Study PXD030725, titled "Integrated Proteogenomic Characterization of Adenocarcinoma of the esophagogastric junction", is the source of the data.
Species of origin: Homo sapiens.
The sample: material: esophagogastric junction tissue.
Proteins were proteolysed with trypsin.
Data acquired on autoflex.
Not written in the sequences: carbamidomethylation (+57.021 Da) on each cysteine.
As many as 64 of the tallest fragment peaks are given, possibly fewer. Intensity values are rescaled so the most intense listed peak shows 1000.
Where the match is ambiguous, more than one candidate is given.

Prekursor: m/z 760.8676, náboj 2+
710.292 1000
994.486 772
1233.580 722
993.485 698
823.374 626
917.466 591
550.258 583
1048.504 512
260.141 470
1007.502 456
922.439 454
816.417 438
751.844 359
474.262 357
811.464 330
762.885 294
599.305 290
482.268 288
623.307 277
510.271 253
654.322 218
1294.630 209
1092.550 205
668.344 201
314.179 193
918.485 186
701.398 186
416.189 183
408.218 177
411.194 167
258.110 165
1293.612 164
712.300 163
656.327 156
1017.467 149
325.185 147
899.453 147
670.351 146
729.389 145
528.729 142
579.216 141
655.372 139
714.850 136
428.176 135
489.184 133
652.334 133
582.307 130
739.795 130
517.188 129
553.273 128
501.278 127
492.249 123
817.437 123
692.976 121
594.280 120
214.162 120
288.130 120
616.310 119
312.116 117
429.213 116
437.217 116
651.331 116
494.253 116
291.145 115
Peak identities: 550.26 = y4, 710.29 = y5 +C, 823.37 = y6 +L, 922.44 = y7 +V, 993.49 = y8 +A, 1092.55 = y9 +V, 1293.61 = y12 +GGS, 429.21 = b6, 599.31 = b8 +VA, 811.46 = b10 +VL, 411.19 = b6-H2O, 510.27 = b7-H2O, 994.49 = y8 M+1
Best hit: GVAGGSVAVLCPYN(deam)R
Confidence: 0.95
Formula: C65H105N19O21S; Calculated mass: 1519.7453 Da; Error: -16.2 ppm; Backbone bonds with an ion: 7 of 14; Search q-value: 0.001; From protein: Polymeric immunoglobulin receptor (PIGR, P01833); Protein positions: 361-375; Measured neutral mass: 1519.721 Da; Order not fixed by the main ion series: G1-A3, G4-S6, P12-R15